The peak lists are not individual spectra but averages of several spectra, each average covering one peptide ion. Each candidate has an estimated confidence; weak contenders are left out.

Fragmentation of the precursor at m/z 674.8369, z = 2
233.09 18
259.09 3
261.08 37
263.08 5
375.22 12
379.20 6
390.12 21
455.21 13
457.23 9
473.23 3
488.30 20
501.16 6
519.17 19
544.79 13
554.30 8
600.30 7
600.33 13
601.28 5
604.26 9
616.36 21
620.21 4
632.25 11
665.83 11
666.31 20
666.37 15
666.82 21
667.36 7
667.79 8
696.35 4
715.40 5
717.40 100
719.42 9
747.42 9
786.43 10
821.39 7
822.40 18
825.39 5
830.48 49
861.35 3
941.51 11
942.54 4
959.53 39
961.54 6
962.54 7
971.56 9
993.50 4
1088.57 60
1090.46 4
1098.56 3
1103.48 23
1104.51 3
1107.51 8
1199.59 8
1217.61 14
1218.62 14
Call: MEEELTQLEVK
Probability correct: 99%
Modifications: none
Matched intensity: 73%
Backbone bonds with an ion: 9 of 10
Residues the ladder does not order: V10-K11
Fragment annotation:
375.22	y3
488.30	y4
616.36	y5
717.40	y6
830.48	y7
959.53	y8
1088.57	y9
544.79	y9++
1217.61	y10
261.08	b2
390.12	b3
519.17	b4
632.25	b5
861.35	b7
1103.48	b9
941.51	y8-H2O
1199.59	y10-H2O
600.30	y10-H2O++
501.16	b4-H2O
233.09	a2
604.26	a5
665.83	prec-H2O++
666.31	prec-NH3++
259.09	internal EE
666.82	prec-NH3++ iso1
1218.62	y10 iso1

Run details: The sample is from Zea mays. Peptide fragmentation: CID.